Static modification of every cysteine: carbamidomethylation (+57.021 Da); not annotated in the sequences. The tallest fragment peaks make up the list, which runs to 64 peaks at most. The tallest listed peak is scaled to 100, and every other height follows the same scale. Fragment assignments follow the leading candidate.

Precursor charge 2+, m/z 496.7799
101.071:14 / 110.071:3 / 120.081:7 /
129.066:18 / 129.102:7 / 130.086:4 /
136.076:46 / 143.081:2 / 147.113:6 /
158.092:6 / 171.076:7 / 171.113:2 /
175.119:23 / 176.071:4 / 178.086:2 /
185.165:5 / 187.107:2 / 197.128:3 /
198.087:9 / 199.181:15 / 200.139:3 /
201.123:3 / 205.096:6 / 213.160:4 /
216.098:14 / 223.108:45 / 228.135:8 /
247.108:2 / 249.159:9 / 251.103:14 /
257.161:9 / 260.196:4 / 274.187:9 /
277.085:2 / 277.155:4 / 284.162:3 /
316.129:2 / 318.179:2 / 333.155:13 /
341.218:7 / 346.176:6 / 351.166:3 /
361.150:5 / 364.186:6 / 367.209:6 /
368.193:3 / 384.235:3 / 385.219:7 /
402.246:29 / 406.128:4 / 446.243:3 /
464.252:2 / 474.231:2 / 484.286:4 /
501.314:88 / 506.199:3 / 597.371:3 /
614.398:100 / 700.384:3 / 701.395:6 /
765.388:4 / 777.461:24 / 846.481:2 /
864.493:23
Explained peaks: 101.071 -> a2; 129.066 -> b2; 136.076 -> imm Y; 158.092 -> y1-NH3; 175.119 -> y1; 185.165 -> internal-LV-CO; 198.087 -> b3-H2O; 200.139 -> internal-VQ-CO; 213.160 -> internal-LV; 216.098 -> b3; 223.108 -> internal-SY-CO; 228.135 -> internal-VQ; 249.159 -> internal-YL-CO; 251.103 -> internal-SY; 257.161 -> y2-NH3; 274.187 -> y2; 277.155 -> internal-YL; 341.218 -> internal-LVQ; 346.176 -> internal-SYL-H2O; 361.150 -> b4-H2O; 364.186 -> internal-SYL; 384.235 -> y3-H2O; 385.219 -> y3-NH3; 402.246 -> y3; 474.231 -> b5-H2O; 484.286 -> y4-NH3; 501.314 -> y4; 597.371 -> y5-NH3; 614.398 -> y5; 777.461 -> y6; 846.481 -> y7-H2O; 864.493 -> y7
Likeliest peptide: GASYLVQVR
Probability: 99%
Modifications: none
Monoisotopic mass: 991.5451 Da
Mass error: +0.2 ppm
Backbone bonds with an ion: 7 of 8
Order taken from the database: G1-A2

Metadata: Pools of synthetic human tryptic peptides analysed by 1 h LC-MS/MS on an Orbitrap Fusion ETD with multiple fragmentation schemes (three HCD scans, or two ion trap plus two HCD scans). Sample details: run type: standard. Peptides were fragmented with HCD. Origin: chemical peptide synthesis.